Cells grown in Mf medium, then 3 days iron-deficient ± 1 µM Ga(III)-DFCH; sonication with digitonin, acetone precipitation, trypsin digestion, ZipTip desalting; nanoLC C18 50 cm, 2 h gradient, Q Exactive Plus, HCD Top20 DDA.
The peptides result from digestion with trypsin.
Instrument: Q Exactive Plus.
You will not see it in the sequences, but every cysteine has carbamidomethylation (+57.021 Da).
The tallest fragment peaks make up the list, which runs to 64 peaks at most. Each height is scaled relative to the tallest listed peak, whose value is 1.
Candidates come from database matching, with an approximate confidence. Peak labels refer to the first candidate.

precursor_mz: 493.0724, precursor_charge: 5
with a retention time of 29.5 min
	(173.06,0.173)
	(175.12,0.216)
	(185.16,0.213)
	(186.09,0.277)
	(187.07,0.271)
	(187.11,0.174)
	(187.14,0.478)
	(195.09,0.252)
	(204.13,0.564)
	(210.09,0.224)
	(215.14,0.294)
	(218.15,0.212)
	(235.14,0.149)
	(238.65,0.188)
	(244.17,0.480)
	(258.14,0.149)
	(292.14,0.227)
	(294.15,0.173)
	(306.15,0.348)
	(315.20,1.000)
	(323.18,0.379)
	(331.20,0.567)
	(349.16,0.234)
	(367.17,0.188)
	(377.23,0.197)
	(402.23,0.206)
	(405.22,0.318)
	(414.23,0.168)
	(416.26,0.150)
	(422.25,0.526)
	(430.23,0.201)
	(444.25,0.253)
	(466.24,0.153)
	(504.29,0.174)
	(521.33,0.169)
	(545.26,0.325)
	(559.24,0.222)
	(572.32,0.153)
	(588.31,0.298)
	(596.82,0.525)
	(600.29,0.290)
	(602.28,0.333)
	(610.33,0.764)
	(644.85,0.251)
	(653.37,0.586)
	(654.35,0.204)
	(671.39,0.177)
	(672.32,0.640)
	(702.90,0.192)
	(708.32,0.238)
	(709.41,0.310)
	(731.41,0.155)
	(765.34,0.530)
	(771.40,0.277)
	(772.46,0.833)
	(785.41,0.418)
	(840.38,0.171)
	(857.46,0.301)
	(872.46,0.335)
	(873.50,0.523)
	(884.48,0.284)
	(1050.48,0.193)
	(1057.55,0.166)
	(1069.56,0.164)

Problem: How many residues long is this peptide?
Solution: It contains 23 residues.

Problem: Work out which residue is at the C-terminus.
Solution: Lysine, written K.

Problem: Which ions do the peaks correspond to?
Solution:
  244.17 y2
  294.15 int(GHV)
  306.15 b3-NH3
  315.20 y3
  323.18 b3
  367.17 int(GHTA)
  405.22 b4-NH3
  416.26 y4
  422.25 b4
  504.29 b5-NH3
  521.33 b5
  588.31 b11-NH3 2+
  596.82 b11 2+
  610.33 y6
  644.85 b12-NH3 2+
  653.37 b12 2+
  702.90 b13 2+
  709.41 y7
  731.41 b14 2+
  872.46 y8
  1057.55 y10

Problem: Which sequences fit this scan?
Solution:
- KGHVVLATRDDLVGQYVGHTAPK - almost certain